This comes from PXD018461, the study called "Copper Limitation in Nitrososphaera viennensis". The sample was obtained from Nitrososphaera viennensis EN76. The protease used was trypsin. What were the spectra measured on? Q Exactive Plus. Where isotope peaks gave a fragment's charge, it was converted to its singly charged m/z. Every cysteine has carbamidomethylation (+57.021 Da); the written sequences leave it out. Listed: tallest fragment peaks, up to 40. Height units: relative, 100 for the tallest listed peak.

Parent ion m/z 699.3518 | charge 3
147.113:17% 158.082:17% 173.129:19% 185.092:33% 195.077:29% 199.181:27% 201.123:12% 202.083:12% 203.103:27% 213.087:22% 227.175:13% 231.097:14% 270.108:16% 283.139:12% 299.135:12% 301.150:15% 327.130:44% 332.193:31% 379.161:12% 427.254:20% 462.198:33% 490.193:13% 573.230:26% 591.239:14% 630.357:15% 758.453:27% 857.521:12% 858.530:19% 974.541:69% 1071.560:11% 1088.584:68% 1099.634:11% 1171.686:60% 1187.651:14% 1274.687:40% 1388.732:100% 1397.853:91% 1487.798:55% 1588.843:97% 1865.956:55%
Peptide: ETGGYTVNSVNPFRIEGQK
Reliability: very strong, 99%
Alternative assignments: none
Modifications: none | Calculated monoisotopic mass: 2095.0334 Da | Bonds covered: 10 of 18 | From protein: Threonine synthase (thrC1, A0A060HD60) | Location: 223-241 | Stretches of unproven order: E1-T2, G3-Y5, P12-E16, G17-Q18
Peak assignments: 147.113 y1 +K; 332.193 y3 +GQ; 974.541 y8; 1088.584 y9 +N; 1187.651 y10 +V; 1274.687 y11 +S; 1388.732 y12 +N; 1487.798 y13 +V; 1588.843 y14 +T; 1865.956 y17 +GGY; 231.097 b2 +ET; 1071.560 y9-17; 213.087 b2-18; 270.108 b3-18; 327.130 b4-18; 490.193 b5-18; 591.239 b6-18; 203.103 a2; 173.129 int(TV-28); 201.123 int(TV); 202.083 int(NS); 283.139 int(VNS-18); 301.150 int(VNS); 379.161 int(TGGY)